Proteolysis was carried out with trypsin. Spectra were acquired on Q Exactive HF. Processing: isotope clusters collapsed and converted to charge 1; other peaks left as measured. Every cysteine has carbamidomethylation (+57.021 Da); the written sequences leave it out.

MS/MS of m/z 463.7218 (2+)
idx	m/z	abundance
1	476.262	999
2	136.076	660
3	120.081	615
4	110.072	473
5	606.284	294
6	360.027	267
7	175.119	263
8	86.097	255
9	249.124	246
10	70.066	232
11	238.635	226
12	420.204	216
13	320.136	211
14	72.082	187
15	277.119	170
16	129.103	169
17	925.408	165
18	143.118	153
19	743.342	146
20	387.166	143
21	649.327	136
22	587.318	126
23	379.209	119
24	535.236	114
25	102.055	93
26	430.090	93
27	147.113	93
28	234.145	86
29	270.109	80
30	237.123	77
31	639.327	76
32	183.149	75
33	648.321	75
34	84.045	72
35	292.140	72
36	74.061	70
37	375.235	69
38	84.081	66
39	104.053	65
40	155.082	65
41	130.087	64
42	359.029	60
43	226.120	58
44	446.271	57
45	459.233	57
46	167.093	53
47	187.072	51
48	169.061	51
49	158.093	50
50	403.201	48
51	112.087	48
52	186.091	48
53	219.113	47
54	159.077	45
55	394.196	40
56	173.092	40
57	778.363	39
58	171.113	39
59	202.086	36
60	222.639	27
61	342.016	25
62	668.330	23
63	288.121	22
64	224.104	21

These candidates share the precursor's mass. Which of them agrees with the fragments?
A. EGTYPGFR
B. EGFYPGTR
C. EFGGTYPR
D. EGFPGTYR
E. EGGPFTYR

Candidate A. How many b and y ions match? 7 for A, 2 for B, 2 for C, 2 for D and 2 for E.

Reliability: confident, 99%
Identified fragments:
mz,ion
70.066,imm(P)
74.061,imm(T)
84.045,imm(E-H2O)
102.055,a_1
112.087,imm(R-NH3)
120.081,imm(F)
136.076,imm(Y)
155.082,internal PG
158.093,y_1-NH3
159.077,a_2
169.061,b_2-H2O
175.119,y_1
187.072,b_2
238.635,y_4^2
270.109,b_3-H2O
288.121,b_3
379.209,y_3
459.233,y_4-NH3
476.262,y_4
639.327,y_5